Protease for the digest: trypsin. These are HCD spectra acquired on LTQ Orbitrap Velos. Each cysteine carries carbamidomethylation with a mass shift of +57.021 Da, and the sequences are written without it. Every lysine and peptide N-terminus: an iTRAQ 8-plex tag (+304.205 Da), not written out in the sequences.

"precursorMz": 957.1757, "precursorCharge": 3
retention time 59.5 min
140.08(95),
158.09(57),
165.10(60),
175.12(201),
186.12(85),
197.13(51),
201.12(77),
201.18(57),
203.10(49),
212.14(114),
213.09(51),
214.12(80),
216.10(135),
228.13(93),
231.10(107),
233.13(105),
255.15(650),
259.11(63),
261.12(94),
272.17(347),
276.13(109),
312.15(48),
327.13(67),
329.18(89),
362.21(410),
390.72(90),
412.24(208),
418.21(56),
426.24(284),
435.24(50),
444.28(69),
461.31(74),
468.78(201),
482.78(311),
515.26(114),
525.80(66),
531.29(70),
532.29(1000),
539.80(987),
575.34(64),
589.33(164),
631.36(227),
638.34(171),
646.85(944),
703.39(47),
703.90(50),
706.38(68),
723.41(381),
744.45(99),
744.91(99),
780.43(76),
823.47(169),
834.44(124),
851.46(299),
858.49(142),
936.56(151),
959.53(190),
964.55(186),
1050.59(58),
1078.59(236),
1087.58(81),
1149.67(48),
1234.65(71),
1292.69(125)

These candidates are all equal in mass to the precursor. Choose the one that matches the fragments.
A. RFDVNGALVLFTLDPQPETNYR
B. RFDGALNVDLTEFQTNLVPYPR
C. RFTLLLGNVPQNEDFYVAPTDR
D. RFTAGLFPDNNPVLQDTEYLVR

B, that is, RFDGALNVDLTEFQTNLVPYPR.

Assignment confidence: confident
Peak labels: y1-NH3 = 158.09; y1 = 175.12; int. NV-CO = 186.12; int. VP = 197.13; int. TE-CO = 203.10; int. TE-H2O = 213.09; int. NV = 214.12; int. TN = 216.10; int. LN = 228.13; int. TE = 231.10; int. PY-CO = 233.13; y2-NH3 = 255.15; int. PY = 261.12; y2 = 272.17; int. FQ = 276.13; int. TNL = 329.18; b3++ = 362.21; b4++ = 390.72; y3-NH3 = 418.21; b5++ = 426.24; y3 = 435.24; b1 = 461.31; b6++ = 482.78; y4-NH3 = 515.26; b7-NH3++ = 531.29; y4 = 532.29; b7++ = 539.80; b8++ = 589.33; y5 = 631.36; b9-NH3++ = 638.34; b9++ = 646.85; b10++ = 703.39; b10++ isotope = 703.90; b3-NH3 = 706.38; b3 = 723.41; y6 = 744.45; b11-H2O++ = 744.91; b4 = 780.43; a5 = 823.47; b5-NH3 = 834.44; b5 = 851.46; y7 = 858.49; a6 = 936.56; y8 = 959.53; b6 = 964.55; a7 = 1050.59; b7 = 1078.59; y9 = 1087.58; y10 = 1234.65; b9 = 1292.69